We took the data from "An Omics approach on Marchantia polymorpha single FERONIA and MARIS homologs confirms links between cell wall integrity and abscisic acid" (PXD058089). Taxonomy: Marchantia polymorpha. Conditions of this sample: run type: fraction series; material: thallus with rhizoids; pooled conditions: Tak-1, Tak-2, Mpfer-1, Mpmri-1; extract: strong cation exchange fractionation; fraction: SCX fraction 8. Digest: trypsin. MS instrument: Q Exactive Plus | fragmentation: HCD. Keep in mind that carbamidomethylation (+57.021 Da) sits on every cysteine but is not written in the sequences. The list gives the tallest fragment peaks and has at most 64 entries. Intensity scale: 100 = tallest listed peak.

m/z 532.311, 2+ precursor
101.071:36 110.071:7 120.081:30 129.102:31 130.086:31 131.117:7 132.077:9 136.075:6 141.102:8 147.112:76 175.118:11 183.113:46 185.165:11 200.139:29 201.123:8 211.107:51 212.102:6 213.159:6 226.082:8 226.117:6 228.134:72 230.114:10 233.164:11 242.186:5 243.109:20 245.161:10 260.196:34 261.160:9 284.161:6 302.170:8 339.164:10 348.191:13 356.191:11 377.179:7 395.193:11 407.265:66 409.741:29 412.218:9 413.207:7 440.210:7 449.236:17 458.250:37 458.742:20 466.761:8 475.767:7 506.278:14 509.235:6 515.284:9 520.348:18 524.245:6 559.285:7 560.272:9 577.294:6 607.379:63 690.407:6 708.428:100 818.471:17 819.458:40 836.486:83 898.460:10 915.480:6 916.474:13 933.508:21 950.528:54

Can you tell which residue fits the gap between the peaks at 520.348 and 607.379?
The peaks are 87.031 apart, matching serine (S) with residue mass 87.032.

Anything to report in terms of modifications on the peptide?
None to report.

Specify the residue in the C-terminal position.
Lysine, K.

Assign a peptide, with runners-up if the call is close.
LNQTSIFIK
Reliability: very high, 99%

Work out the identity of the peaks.
y1: 147.112
y2: 260.196
y3: 407.265
y4: 520.348
y5: 607.379
y6: 708.428
y7: 836.486
y8: 950.528
y8^2: 475.767
b2: 228.134
b3: 356.191
y1-H2O: 129.102
y1-NH3: 130.086
y2-H2O: 242.186
y7-H2O: 818.471
y7-NH3: 819.458
y7-H2O^2: 409.741
y8-NH3: 933.508
y8-H2O^2: 466.761
b2-NH3: 211.107
b3-NH3: 339.164
b4-NH3: 440.210
a2: 200.139
int. SI-H2O: 183.113
int. SI: 201.123
int. QT-H2O: 212.102
int. QT: 230.114
int. IF-CO: 233.164
int. NQ: 243.109
int. IF: 261.160
int. TSI-H2O: 284.161
int. TSI: 302.170
int. SIF: 348.191
int. TSIF: 449.236
Q immonium: 101.071
F immonium: 120.081

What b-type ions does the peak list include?
b2 and b3.

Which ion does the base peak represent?
The ion observed at m/z 708.428 is y6. It represents the last 6 residues (TSIFIK), charge 1+.

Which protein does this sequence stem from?
Cytochrome c oxidase subunit 2 (COX2, P26857), residues 202 to 210.

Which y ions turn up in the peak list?
y1, y2, y3, y4, y5, y6, y7 and y8.